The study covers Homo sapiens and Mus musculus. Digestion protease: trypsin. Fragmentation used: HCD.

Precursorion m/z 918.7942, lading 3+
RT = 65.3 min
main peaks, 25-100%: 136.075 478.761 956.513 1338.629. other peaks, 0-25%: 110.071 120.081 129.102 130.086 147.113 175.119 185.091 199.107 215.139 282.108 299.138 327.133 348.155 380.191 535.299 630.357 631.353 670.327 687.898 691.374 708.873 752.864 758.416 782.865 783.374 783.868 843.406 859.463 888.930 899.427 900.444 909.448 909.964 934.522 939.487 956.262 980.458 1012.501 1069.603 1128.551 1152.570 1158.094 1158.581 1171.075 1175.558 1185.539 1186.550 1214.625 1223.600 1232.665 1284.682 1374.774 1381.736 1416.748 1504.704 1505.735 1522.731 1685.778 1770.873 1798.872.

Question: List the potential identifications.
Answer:
1. YYLNDLDRVADPSYLPTQQDVLR (near certain, 99%)

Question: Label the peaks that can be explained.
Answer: y_1 +R 175.119, y_5 630.357, y_6 +Q 758.416, y_7 +T 859.463, y_8 +P 956.513, y_8++ 478.761, y_9 +L 1069.603, y_9++ 535.299, y_10 +Y 1232.665, y_12 +PS 1416.748, y_12++ 708.873, y_20++ 1158.094, y_21++ +L 1214.625, b_2 +YY 327.133, b_9 1152.570, b_10 +A 1223.600, b_11 +D 1338.629, b_13 +PS 1522.731, b_14 +Y 1685.778, b_14++ 843.406, b_15 +L 1798.872, y_8-NH3 939.487, b_13-H2O 1504.704, b_13-H2O++ 752.864, b_20-H2O++ 1175.558, a_2 299.138, a_15 1770.873, internal-PS 185.091, internal-PT 199.107, internal-PSY 348.155, imm. Y 136.075